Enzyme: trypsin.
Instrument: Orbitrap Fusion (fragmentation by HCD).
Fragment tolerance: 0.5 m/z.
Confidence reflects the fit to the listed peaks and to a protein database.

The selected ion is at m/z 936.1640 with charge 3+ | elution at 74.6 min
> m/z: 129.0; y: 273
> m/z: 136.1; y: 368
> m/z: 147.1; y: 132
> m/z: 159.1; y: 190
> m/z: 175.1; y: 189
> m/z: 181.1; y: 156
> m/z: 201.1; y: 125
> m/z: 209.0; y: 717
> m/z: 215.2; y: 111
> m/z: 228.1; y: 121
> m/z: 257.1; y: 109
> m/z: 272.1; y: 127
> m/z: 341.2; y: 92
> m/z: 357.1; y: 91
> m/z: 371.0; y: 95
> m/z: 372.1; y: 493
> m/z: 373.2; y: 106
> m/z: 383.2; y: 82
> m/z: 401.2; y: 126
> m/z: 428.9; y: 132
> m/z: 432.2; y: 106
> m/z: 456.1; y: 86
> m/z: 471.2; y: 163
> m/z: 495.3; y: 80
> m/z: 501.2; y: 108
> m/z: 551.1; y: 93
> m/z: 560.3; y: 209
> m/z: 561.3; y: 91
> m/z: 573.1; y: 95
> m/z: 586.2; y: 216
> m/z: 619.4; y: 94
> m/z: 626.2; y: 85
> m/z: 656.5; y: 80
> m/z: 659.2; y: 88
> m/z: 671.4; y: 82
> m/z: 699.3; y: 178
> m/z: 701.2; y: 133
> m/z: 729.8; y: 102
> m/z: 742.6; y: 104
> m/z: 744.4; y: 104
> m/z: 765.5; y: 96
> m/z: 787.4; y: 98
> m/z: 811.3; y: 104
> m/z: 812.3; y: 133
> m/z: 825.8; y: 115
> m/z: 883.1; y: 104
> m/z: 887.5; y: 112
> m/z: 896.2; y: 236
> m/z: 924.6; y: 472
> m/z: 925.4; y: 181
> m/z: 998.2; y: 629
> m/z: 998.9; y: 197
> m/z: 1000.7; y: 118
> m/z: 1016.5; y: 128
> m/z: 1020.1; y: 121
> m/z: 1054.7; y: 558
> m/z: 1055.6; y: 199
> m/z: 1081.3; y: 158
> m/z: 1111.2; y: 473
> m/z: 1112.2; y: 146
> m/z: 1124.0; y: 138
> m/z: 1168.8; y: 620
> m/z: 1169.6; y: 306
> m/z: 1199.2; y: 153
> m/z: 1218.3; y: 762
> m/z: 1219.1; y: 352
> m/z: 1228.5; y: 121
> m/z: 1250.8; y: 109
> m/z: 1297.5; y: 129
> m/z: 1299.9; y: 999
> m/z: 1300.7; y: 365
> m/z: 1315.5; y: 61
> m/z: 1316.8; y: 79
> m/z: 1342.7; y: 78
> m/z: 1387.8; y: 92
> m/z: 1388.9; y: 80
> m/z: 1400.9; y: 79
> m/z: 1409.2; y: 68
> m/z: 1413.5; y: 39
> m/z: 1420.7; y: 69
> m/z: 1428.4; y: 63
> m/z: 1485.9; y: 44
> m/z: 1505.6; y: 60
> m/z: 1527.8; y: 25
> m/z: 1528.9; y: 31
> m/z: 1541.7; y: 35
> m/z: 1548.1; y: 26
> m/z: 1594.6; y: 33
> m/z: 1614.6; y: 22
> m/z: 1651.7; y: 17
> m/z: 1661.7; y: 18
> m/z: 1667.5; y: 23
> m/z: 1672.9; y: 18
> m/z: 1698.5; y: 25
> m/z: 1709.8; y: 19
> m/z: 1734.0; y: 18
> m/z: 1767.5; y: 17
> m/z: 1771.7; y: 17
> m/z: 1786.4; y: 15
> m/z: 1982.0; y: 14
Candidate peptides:
#1 AHYVDIIFGPQTLHRLPEMINSVR (0.90)
Elemental formula: C127H200N36O34S
Precursor mass error: -1.7 ppm
Backbone bonds with an ion: 10 of 23
Observed mass: 2805.470 Da
Residues whose order the peaks leave open: A1-H2, P10-T12, L13-V23
Fragment matches: Imm-Y (136.1); y1 (175.1); y3++ or a2 (181.1); b2 (209.0); y2-NH3 (257.1); b3 (372.1); b3 isotope (373.2); b4 (471.2); b5 (586.2); b6 (699.3); y6-H2O (701.2); b7 (812.3); y15++ (896.2); y16++ (924.6); y17++ (998.2); b9 (1016.5); y18++ (1054.7); y19++ (1111.2); y20++ (1168.8); y21++ (1218.3); y22++ (1299.9); b23++ (1316.8); b12 (1342.7)